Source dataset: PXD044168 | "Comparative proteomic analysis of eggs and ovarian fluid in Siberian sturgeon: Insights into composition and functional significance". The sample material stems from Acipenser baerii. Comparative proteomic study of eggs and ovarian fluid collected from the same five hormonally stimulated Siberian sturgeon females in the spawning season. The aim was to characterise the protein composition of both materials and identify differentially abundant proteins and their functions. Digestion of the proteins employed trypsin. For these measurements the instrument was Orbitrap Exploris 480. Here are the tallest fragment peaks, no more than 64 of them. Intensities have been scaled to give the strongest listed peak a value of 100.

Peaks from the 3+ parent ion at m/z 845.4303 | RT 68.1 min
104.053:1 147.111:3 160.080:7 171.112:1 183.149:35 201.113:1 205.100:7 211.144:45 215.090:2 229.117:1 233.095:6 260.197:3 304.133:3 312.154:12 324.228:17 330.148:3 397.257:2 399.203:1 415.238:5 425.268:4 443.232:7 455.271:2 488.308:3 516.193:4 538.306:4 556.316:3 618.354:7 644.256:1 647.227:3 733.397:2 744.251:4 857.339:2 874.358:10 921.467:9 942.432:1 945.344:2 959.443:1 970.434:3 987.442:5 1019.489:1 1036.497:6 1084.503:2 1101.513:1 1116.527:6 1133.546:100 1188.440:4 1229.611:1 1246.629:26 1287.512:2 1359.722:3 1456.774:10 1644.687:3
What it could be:
- VEDLSASKM[+15.9949]TPILPDSTDMNILK 99%
Formula: C108H184N26O39S2
Matched intensity: 71%
Backbone bonds with an ion: 11 of 22
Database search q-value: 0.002
Precursor neutral mass: 2533.269 Da
Cleavage: one end was not made by the enzyme
Annotation: 104.05 -> M immonium | 147.11 -> y1 | 183.15 -> int. PI-CO | 211.14 -> int. PI | 229.12 -> b2 | 260.20 -> y2 | 324.23 -> int. PIL | 516.19 -> int. PDSTD | 618.35 -> y5 | 647.23 -> int. PDSTDM | 733.40 -> y6 | 921.47 -> y8 | 959.44 -> b9-H2O | 1019.49 -> y9-NH3 | 1036.50 -> y9 | 1116.53 -> y10-NH3 | 1133.55 -> y10 | 1229.61 -> y11-NH3 | 1246.63 -> y11 | 1359.72 -> y12 | 1456.77 -> y13